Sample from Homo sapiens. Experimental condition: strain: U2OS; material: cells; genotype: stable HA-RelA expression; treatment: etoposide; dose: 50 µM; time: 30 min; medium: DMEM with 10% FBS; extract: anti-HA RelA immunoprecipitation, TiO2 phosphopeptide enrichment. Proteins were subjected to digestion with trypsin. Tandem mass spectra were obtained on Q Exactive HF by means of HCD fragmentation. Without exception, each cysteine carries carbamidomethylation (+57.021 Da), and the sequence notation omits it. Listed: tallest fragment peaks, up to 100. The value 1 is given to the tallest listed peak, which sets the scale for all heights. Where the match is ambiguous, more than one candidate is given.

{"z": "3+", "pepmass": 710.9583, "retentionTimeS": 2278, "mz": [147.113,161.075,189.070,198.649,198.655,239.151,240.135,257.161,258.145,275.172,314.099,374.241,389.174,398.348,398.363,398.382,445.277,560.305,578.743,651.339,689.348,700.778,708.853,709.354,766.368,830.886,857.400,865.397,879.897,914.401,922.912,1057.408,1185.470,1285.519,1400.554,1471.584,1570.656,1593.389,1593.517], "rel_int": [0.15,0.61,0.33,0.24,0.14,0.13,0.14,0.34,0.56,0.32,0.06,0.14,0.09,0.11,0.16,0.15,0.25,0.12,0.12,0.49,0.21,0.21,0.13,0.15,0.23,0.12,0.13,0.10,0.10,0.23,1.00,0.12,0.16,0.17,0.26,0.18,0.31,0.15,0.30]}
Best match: GMDS[Phospho]EDDLRDEVEDAVQK
Estimated probability: 0.99
Mods: phosphorylation on S4
Intensity explained: 59%
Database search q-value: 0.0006
From protein: OTU domain-containing protein 3 (OTUD3, Q5T2D3)
Measured neutral mass: 2129.853 Da
Order taken from the database: G1-M2, D3-S4, L8-V12
Annotation:
147.113	y1
161.075	a2
189.070	b2
257.161	y2-H2O
258.145	y2-NH3
275.172	y2
374.241	y3
445.277	y4
560.305	y5
651.339	y11^2+
689.348	y6
708.853	y12^2+
709.354	y12^2+ isotope
766.368	y13^2+
830.886	y14^2+
865.397	y15-H3PO4^2+
922.912	y16-H3PO4^2+